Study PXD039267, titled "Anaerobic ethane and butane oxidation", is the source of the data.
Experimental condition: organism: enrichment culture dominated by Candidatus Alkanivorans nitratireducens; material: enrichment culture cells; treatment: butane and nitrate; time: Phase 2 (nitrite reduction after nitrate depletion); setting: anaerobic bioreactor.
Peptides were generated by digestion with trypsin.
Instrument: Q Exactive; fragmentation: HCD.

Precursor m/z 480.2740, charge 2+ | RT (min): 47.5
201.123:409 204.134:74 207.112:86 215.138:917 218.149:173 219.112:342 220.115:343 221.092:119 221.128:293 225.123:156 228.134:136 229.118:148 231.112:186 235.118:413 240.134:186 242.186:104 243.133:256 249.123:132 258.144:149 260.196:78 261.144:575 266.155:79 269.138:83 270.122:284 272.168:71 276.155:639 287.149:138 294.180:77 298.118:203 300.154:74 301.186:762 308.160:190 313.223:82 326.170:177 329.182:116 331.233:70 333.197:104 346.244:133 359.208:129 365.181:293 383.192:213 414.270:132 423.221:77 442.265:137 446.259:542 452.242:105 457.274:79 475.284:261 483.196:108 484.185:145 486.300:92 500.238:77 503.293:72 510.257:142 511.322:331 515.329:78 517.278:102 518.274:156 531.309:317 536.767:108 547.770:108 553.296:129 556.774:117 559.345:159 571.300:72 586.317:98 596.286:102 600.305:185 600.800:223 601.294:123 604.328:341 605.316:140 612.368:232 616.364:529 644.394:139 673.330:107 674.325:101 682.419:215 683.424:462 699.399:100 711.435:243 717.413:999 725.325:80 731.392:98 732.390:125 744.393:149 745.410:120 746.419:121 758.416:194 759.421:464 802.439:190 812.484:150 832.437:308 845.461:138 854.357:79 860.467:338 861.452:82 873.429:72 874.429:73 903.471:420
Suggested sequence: EITGLGLKE
Est. probability: 99%
Modifications: none; Molecular formula: C42H74N10O15; Theoretical neutral mass: 958.5335 Da; Cleavages seen: 7 of 8; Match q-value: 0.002; Termini: one end was not made by the enzyme
Fragment annotation:
215.138,a2
225.123,b2-H2O
228.134,internal-GLG
243.133,b2
258.144,y2-H2O
276.155,y2
326.170,b3-H2O
329.182,internal-TGLG
359.208,y7++
383.192,b4-H2O
446.259,y4
553.296,b6-H2O
559.345,y5
571.300,b6
616.364,y6
699.399,y7-H2O
717.413,y7
812.484,b8